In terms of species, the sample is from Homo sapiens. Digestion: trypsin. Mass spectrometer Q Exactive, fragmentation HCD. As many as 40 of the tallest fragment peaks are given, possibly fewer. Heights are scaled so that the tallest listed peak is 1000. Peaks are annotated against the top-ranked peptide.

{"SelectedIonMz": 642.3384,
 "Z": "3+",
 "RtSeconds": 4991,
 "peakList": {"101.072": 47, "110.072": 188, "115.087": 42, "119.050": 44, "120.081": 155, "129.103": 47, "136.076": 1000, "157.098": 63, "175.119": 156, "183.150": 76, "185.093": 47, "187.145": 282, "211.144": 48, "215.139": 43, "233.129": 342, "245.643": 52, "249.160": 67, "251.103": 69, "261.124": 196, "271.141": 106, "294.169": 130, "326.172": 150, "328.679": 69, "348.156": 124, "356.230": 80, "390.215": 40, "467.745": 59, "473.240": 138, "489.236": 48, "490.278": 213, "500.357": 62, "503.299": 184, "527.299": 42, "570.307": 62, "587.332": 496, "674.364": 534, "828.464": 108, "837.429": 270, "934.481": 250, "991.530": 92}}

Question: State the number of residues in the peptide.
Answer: Residue count: 15.

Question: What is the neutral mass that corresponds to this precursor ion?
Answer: Mass (neutral) 1923.993 Da, computed as (m/z − 1.00728) × 3.

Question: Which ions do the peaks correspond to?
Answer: 175.119 -> y1; 490.278 -> y4; 245.643 -> y4++; 587.332 -> y5; 294.169 -> y5++; 674.364 -> y6; 837.429 -> y7; 934.481 -> y8; 467.745 -> y8++; 356.230 -> b2; 503.299 -> b3; 828.464 -> b6; 991.530 -> b7; 570.307 -> y5-NH3; 328.679 -> y6-H2O++; 157.098 -> int. SP-CO; 183.150 -> int. PI-CO; 185.093 -> int. SP; 211.144 -> int. PI; 233.129 -> int. YP-CO; 251.103 -> int. YS; 261.124 -> int. YP; 326.172 -> int. PID; 348.156 -> int. PYS; 390.215 -> int. K[GG]F; 473.240 -> int. FPID; 489.236 -> int. PIDY; 120.081 -> immonium F; 136.076 -> immonium Y

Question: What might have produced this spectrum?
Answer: LK[GG]FPIDYPYSPPAFR
Confidence: high

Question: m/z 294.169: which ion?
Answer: The ion y5++ accounts for m/z 294.169: the last 5 residues (PPAFR), charge 2+.